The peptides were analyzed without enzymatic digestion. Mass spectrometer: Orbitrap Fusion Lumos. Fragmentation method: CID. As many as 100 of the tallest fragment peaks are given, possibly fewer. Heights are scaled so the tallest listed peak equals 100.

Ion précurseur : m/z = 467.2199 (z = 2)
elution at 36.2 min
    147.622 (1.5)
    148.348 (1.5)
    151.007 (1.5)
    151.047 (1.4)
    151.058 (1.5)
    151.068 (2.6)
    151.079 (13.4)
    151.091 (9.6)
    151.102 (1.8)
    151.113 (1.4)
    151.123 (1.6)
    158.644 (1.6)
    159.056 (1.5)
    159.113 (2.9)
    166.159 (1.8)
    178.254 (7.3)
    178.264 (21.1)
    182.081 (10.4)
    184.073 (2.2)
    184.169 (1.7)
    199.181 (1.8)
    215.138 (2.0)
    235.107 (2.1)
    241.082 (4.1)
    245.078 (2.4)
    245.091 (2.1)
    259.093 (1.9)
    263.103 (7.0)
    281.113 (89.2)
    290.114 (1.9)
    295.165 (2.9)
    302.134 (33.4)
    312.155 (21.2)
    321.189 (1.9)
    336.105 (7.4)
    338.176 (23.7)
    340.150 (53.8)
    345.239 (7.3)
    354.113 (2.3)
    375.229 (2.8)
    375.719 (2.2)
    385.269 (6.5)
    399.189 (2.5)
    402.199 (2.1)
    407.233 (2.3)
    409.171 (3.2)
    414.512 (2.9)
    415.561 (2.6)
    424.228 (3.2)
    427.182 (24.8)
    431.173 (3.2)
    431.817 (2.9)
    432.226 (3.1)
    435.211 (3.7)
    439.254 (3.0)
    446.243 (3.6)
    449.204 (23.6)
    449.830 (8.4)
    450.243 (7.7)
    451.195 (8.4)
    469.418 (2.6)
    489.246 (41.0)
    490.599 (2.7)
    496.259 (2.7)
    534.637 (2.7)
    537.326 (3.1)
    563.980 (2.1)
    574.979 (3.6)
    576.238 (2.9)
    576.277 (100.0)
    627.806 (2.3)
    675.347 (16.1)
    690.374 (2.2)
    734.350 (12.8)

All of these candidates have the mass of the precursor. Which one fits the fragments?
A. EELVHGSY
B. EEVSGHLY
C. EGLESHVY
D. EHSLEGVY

B = EEVSGHLY. Count the b and y ions that match: 4 for A, 8 for B, 1 for C and 2 for D.

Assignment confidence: high, 99%
Fragment annotation:
- y1, 182.081
- y2, 295.165
- y3, 432.226
- y4, 489.246
- y5, 576.277
- y6, 675.347
- y6^2+, 338.176
- b2, 259.093
- b2-18, 241.082
- b3-18, 340.150
- b4-18, 427.182
- b7-18, 734.350